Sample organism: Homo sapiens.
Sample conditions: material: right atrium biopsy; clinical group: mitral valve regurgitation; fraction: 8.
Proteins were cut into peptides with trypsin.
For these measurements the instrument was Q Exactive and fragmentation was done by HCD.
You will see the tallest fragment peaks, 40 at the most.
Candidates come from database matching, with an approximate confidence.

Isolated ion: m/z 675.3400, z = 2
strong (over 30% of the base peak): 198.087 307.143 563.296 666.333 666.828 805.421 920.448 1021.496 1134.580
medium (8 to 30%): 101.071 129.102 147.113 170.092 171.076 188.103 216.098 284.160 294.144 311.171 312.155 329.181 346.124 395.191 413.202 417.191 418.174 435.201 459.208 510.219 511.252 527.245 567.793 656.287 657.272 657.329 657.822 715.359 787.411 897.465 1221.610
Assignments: 666.828 = precursor-NH3²⁺ | 1021.496 = y8 | 666.333 = precursor-H2O²⁺ | 920.448 = y7 | 307.143 = y2 | 563.296 = y4 | 805.421 = y6 | 198.087 = b2-H2O | 1134.580 = y9 | 435.201 = y3 | 216.098 = b2 | 511.252 = y8²⁺ | 311.171 = b3-H2O | 129.102 = y1-H2O | 418.174 = y3-NH3 | 417.191 = y3-H2O | 413.202 = b4-NH3 | 527.245 = b5-H2O | 188.103 = a2 | 101.071 = a1 | 346.124 = internal TDE | 147.113 = y1 | 329.181 = b3 | 567.793 = y9²⁺ | 1221.610 = y10 | 656.287 = b6-H2O | 312.155 = b3-NH3 | 459.208 = internal ITDE | 897.465 = b8-H2O | 787.411 = y6-H2O | 657.272 = b6-NH3
Call: QSITDELKQC[Carbamidomethyl]K, probability 99%
PTMs: carbamidomethylation on C10; Precursor mass error: -0.2 ppm; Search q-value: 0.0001; Species: Homo sapiens; Precursor neutral mass: 1348.665 Da